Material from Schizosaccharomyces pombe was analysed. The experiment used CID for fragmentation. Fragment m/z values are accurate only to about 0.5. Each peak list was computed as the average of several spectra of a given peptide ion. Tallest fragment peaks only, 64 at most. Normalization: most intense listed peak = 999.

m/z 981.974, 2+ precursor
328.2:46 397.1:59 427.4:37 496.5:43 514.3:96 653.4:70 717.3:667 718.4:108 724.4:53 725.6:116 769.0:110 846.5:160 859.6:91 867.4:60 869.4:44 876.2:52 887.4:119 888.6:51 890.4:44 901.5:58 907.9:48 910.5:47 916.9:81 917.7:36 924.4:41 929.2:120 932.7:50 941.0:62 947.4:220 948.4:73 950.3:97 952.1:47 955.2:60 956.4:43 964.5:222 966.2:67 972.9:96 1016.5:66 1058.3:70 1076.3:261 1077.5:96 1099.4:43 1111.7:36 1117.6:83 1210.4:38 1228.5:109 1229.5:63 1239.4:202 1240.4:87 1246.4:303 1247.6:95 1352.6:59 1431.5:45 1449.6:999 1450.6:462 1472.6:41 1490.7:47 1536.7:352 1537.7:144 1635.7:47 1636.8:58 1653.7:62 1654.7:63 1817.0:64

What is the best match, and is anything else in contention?
VLDVSPLYETEPM[+15.9949]YYK
Assignment confidence: 99%

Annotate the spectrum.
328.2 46 b3
397.1 59 ?
427.4 37 b4
496.5 43 ?
514.3 96 b5
653.4 70 ?
717.3 667 y5
718.4 108 y5 iso1
724.4 53 b7
725.6 116 y11 2+
769.0 110 y12 2+
846.5 160 y6
859.6 91 ?
867.4 60 ?
869.4 44 b8-H2O
876.2 52 ?
887.4 119 b8
888.6 51 b8 iso1
890.4 44 ?
901.5 58 ?
907.9 48 ?
910.5 47 ?
916.9 81 ?
917.7 36 ?
924.4 41 ?
929.2 120 ?
932.7 50 ?
941.0 62 ?
947.4 220 y7
948.4 73 y7 iso1
950.3 97 ?
952.1 47 ?
955.2 60 ?
956.4 43 ?
964.5 222 ?
966.2 67 ?
972.9 96 precursor-H2O 2+
1016.5 66 b9
1058.3 70 ?
1076.3 261 y8
1077.5 96 y8 iso1
1099.4 43 b10-H2O
1111.7 36 ?
1117.6 83 b10
1210.4 38 ?
1228.5 109 b11-H2O
1229.5 63 b11-H2O iso1
1239.4 202 y9
1240.4 87 y9 iso1
1246.4 303 b11
1247.6 95 b11 iso1
1352.6 59 y10
1431.5 45 ?
1449.6 999 y11
1450.6 462 y11 iso1
1472.6 41 b13-H2O
1490.7 47 b13
1536.7 352 y12
1537.7 144 y12 iso1
1635.7 47 ?
1636.8 58 ?
1653.7 62 b14
1654.7 63 b14 iso1
1817.0 64 b15